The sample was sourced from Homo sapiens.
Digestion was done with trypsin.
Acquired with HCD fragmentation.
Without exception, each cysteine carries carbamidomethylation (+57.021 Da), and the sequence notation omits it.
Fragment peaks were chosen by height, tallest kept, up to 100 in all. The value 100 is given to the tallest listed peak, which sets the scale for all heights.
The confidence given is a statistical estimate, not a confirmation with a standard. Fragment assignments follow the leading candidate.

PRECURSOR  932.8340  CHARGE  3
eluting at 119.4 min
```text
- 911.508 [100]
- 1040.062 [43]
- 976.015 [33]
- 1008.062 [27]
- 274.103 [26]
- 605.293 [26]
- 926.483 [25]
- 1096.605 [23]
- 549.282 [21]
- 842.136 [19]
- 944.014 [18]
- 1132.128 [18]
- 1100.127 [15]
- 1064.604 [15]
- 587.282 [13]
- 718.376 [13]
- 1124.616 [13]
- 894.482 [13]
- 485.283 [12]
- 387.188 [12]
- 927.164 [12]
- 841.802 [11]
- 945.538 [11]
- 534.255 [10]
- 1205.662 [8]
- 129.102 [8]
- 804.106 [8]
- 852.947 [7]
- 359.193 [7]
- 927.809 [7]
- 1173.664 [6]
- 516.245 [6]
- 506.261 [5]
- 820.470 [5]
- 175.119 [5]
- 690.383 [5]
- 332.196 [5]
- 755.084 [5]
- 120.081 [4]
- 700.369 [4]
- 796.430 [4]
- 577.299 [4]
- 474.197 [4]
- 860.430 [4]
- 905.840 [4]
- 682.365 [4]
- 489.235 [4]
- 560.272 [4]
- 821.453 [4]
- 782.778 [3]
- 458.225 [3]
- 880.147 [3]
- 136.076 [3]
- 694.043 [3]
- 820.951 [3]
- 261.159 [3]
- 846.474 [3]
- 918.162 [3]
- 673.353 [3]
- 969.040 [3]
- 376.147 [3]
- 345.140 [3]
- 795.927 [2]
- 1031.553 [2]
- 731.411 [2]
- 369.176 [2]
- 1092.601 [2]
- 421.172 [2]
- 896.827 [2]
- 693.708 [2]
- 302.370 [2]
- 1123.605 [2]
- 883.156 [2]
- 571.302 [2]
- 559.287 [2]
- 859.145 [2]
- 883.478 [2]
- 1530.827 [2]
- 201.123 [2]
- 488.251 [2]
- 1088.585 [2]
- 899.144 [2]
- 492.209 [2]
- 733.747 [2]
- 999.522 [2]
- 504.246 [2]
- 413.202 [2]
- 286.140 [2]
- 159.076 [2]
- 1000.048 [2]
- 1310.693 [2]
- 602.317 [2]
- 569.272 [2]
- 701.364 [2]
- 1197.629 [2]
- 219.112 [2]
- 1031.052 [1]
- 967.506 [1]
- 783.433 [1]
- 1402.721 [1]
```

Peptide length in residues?
The peptide has 24 residues.

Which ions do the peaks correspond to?
175.119 = y(1); 549.282 = y(4); 860.430 = y(7); 682.365 = y(11)++; 795.927 = y(13)++; 852.947 = y(14)++; 926.483 = y(15)++; 976.015 = y(16)++; 1040.062 = y(17)++; 1096.605 = y(18)++; 1132.128 = y(19)++; 1205.662 = y(20)++; 841.802 = y(21)+++; 880.147 = y(22)+++; 159.076 = b(2); 274.103 = b(3); 387.188 = b(4); 534.255 = b(5); 605.293 = b(6); 718.376 = b(7); 846.474 = b(8); 945.538 = b(9); 1092.601 = b(10); 969.040 = b(17)++; 1124.616 = b(20)++; 485.283 = y(4)-CH4SO; 796.430 = y(7)-CH4SO; 673.353 = y(11)-H2O++; 820.951 = y(14)-CH4SO++; 894.482 = y(15)-CH4SO++; 944.014 = y(16)-CH4SO++; 967.506 = y(16)-NH3++; 1008.062 = y(17)-CH4SO++; 1031.052 = y(17)-H2O++; 1031.553 = y(17)-NH3++; 1064.604 = y(18)-CH4SO++; 1100.127 = y(19)-CH4SO++; 1123.605 = y(19)-NH3++; 1173.664 = y(20)-CH4SO++; 1310.693 = y(22)-H2O++; 369.176 = b(4)-H2O; 516.245 = b(5)-H2O; 587.282 = b(6)-H2O; 700.369 = b(7)-H2O; 359.193 = a(4); 506.261 = a(5); 577.299 = a(6); 690.383 = a(7); 927.164 = p-NH3+++; 201.123 = internal IS; 219.112 = internal FA; 261.159 = internal LF; 286.140 = internal GDL; 332.196 = internal LFA; 120.081 = F immonium; 821.453 = y(14)-CH4SO++ isotope; 842.136 = y(21)+++ isotope

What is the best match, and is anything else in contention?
{"TGDLFAIKVFNNISFLRPVDVQM[Oxidation]R": 0.99}